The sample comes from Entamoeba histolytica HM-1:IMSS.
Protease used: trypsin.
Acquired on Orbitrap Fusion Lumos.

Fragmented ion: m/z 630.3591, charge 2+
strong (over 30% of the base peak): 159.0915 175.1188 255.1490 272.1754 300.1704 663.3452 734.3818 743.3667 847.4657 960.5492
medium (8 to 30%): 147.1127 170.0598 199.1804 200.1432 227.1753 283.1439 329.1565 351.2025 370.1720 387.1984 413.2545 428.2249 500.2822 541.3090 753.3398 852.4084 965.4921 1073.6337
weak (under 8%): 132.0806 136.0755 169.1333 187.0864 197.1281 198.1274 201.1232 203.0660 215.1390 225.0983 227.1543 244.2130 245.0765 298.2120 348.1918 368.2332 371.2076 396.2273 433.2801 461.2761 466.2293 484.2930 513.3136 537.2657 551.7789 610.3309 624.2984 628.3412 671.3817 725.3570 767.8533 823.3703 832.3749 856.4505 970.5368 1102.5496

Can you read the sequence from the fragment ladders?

The precursor at m/z 630.3591, charge 2+, has a neutral mass of 1258.704 Da.

Reading the y ions from the C-terminus, with water plus a proton (19.018) as the start:
y1 175.1188: +156.1010 = R
y3 387.1984: +212.0796 = perhaps D + P (order unknown)
y4 500.2822: +113.0838 = L/I
y5 663.3452: +163.0630 = Y
y6 734.3818: +71.0366 = A
y7 847.4657: +113.0839 = L/I
y8 960.5492: +113.0835 = L/I
y9 1073.6337: +113.0845 = L/I
Gap from the last y ion to MH+: 186.08 = W

In the b series, reading runs from the N-terminus and begins at a proton (1.007):
b2 300.1704: +299.1631 = perhaps L/I + W (order unknown)
b3 413.2545: +113.0841 = L/I

Together the steps give WLLLAYL<gap 212.0796>R, with each open stretch written as its mass. Mass does not tell L from I, so L stands for either.

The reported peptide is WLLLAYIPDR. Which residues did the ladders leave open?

PD accounts for the 212.0796 gap (calc. 212.080).
Peptide mass: 1258.707 Da (calculated).

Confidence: 98%
Explained peaks: 175.1188 is y1, 387.1984 is y3, 500.2822 is y4, 663.3452 is y5, 734.3818 is y6, 847.4657 is y7, 960.5492 is y8, 1073.6337 is y9, 300.1704 is b2, 413.2545 is b3, 370.1720 is y3-NH3, 272.1754 is a2, 199.1804 is int(LL-CO), 227.1753 is int(LL), 298.2120 is int(LLA), 348.1918 is int(LAY), 461.2761 is int(LLAY), 136.0755 is Y immonium, 159.0915 is W immonium